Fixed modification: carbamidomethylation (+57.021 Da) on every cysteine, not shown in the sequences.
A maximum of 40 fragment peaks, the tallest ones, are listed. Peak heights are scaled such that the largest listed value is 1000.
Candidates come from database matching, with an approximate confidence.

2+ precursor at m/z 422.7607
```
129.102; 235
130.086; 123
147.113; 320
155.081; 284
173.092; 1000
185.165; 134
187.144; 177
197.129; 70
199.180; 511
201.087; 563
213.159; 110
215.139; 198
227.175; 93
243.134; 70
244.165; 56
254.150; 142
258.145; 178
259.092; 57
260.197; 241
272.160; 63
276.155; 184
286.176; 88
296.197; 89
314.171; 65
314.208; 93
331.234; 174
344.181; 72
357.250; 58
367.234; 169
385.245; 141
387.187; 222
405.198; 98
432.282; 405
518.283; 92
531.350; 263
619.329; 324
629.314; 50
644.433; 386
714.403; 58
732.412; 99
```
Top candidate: AELVTALK
Confidence: almost certain
Could also be: none
Theoretical neutral mass: 843.5066 Da
Error: +0.3 ppm
Share of listed intensity explained: 62%
Bond coverage: 6 of 7
Stretches of unproven order: A1-E2
Identified fragments: y1 (147.113) | y2 (260.197) | y3 (331.234) | y4 (432.282) | y5 (531.350) | y6 (644.433) | b2 (201.087) | b3 (314.171) | y1-H2O (129.102) | y1-NH3 (130.086) | y3-NH3 (314.208) | a2 (173.092) | a3 (286.176) | LV-CO internal (185.165) | LV internal (213.159) | EL-CO internal (215.139) | EL internal (243.134) | VTA-H2O internal (254.150) | VTA internal (272.160) | LVTA internal (385.245)

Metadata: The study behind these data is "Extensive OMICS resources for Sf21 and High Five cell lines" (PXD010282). Species in the dataset: Spodoptera frugiperda and Trichoplusia ni. Sample conditions: strain: Sf21; material: cells; extract: tryptic peptides, high pH reversed-phase prefractionated; method: MaxQuant Andromeda peak list, HCD FTMS. The proteins had been digested by trypsin. Charge deconvolution was applied to those fragments whose charge was readable.